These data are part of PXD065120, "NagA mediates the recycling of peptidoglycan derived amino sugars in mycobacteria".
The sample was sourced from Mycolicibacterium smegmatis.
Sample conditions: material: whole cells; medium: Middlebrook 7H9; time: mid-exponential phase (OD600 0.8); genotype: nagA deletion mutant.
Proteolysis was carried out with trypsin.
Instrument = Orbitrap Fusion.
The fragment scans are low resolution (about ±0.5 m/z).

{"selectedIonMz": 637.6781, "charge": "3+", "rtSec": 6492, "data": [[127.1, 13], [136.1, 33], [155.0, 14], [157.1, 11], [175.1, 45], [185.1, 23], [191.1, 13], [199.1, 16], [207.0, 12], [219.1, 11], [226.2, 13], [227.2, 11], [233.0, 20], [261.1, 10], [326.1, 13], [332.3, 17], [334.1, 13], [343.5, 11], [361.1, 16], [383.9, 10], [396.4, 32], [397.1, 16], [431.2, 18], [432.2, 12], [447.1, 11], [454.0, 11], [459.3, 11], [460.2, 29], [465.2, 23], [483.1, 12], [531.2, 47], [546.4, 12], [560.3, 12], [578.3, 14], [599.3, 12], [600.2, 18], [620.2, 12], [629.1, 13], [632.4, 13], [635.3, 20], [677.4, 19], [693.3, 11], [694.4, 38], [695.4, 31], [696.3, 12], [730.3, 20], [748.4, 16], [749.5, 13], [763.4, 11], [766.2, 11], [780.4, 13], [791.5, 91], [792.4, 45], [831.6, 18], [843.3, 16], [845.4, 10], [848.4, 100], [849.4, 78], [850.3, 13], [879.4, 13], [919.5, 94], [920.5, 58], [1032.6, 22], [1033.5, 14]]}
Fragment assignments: y1 +R 175.1, y2 +W 361.1, y4 +AV 531.2, y5 +Y 694.4, y6 +P 791.5, y6^2 396.4, y7 +G 848.4, y8 +A 919.5, y9 +I 1032.6, b2 +MS 219.1, b4 +TY 483.1, b7 +LVA 766.2, b8 +L 879.4, y1-H2O 157.1, b4-H2O 465.2, b5-H2O 578.3, b7-H2O 748.4, a2 191.1, y3 or y8^2 460.2, y5-NH3 or b6-H2O 677.4, imm Y 136.1, y6 iso1 792.4, y8 iso1 920.5, y9 iso1 1033.5
Sequence: MSTYLVALIAGPYAVWR
Certainty: very high, 99%
Competing matches: none in contention
Modified residues: none
Calculated mass: 1910.0124 Da
Matched intensity: 56%
Bond coverage: 11 of 16
Source protein: Aminopeptidase N (MSMEI_4573, I7FI17)
Organism: Mycolicibacterium smegmatis
Precursor neutral mass: 1910.012 Da